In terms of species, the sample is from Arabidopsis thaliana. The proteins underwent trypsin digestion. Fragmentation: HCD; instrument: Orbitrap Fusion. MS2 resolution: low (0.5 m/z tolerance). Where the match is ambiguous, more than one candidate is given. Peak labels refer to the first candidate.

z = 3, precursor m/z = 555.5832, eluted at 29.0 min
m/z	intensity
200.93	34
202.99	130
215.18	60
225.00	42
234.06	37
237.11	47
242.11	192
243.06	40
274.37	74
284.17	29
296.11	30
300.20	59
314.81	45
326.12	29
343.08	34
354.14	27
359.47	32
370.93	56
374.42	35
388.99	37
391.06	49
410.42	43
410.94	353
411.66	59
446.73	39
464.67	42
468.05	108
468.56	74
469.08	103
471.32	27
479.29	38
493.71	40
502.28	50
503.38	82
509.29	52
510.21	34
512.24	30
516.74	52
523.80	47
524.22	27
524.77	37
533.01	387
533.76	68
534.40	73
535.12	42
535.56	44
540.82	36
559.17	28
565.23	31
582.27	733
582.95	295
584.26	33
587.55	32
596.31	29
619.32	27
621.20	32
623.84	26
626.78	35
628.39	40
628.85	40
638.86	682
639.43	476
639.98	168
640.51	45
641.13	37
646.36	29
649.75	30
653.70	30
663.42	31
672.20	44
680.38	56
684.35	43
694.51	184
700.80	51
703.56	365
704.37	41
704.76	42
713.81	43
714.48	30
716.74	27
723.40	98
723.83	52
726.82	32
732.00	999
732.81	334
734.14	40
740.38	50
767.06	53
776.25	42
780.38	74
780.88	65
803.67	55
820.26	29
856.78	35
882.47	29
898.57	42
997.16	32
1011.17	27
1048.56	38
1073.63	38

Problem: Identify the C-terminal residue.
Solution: Arginine (R).

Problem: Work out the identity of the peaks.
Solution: 410.94 is y(7)++, 468.05 is y(8)++, 533.01 is y(9)++, 582.27 is y(10)++, 638.86 is y(11)++, 703.56 is y(12)++, 732.00 is y(13)++, 202.99 is b(2), 503.38 is y(4)-NH3, 694.51 is y(12)-H2O++, 242.11 is b(3)-H2O

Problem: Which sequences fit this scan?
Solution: DSGELVEDGRSESER - firm

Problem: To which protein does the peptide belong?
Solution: Lysine-specific demethylase JMJ27 (JMJ27, Q8VYB9), residues 13 to 27; the same sequence is also encoded elsewhere (other genes: 2).

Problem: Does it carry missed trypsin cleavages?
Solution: 1 skipped, after R10.

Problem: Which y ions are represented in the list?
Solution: y7, y8, y9, y10, y11, y12 and y13.

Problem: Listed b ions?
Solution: b2.